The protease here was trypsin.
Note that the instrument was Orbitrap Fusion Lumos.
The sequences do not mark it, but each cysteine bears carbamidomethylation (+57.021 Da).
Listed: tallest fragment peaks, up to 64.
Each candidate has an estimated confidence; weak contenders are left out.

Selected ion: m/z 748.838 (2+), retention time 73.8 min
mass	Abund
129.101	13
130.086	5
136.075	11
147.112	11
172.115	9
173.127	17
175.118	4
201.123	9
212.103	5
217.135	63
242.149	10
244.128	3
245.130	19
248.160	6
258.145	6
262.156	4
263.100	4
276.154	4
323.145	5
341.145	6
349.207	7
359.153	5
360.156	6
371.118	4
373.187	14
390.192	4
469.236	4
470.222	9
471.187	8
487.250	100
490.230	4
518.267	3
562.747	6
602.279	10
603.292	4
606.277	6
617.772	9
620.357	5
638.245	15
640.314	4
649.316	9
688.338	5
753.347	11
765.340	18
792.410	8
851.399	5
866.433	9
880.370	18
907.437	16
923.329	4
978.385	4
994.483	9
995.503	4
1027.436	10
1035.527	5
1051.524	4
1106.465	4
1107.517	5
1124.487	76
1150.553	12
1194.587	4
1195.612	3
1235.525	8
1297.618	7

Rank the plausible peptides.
{"MLQPFDYDPNEK": "confident"}

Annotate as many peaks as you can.
- y1 +K, 147.112
- y2 +E, 276.154
- y3 +N, 390.192
- y4 +P, 487.250
- y5 +D, 602.279
- y6 +Y, 765.340
- y7 +D, 880.370
- y8 +F, 1027.436
- y9 +P, 1124.487
- y9^2, 562.747
- b2 +ML, 245.130
- b3 +Q, 373.187
- y1-H2O, 129.101
- y1-NH3, 130.086
- y2-H2O, 258.145
- y4-H2O, 469.236
- y4-NH3, 470.222
- y9-H2O, 1106.465
- y10-NH3, 1235.525
- y10-H2O^2, 617.772
- a2, 217.135
- int PN, 212.103
- int LQ, 242.149
- int FD, 263.100
- int PNE, 341.145
- int PFD, 360.156
- int PFDYD, 638.245
- Imm-Y, 136.075

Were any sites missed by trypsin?
Zero.

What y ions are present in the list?
y1, y2, y3, y4, y5, y6, y7, y8 and y9.

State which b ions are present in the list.
b2 and b3.